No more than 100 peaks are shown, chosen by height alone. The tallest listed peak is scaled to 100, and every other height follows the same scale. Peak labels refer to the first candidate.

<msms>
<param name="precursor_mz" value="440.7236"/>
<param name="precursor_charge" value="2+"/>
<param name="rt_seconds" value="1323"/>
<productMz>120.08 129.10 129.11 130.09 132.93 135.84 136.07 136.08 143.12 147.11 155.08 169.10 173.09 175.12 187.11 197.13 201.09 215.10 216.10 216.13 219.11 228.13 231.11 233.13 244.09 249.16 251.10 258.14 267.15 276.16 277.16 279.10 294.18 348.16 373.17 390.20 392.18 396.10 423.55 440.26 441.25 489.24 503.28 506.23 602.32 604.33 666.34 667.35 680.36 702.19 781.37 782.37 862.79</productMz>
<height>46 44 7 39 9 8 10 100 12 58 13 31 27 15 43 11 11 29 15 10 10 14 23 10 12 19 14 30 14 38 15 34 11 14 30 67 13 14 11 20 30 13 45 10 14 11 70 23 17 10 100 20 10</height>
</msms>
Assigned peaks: 147.11 [y1 +K] | 276.16 [y2 +E] | 390.20 [y3 +N] | 503.28 [y4 +L] | 666.34 [y5 +Y] | 781.37 [y6 +D] | 215.10 [b2 +VD] | 129.10 [y1-H2O] | 130.09 [y1-NH3] | 258.14 [y2-H2O] | 373.17 [y3-NH3] | 187.11 [a2] | 216.10 [internal-NE-CO] | 228.13 [internal-LN] | 244.09 [internal-NE] | 249.16 [internal-YL-CO] | 251.10 [internal-DY-CO] | 277.16 [internal-YL] | 279.10 [internal-DY] | 392.18 [internal-DYL] | 506.23 [internal-DYLN] | 136.08 [imm(Y)] | 667.35 [y5 isotope] | 782.37 [y6 isotope]
Interpretation: VDYLNEK, 99%
PTMs: none
Elemental formula: C39H61N9O14
Calculated mass: 879.4338 Da
Precursor error: -1.3 ppm
Matched intensity: 66%
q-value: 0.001
Stretches of unproven order: none

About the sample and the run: The proteins underwent trypsin digestion. Peptides were fragmented with HCD and the spectra were recorded on Q Exactive HF.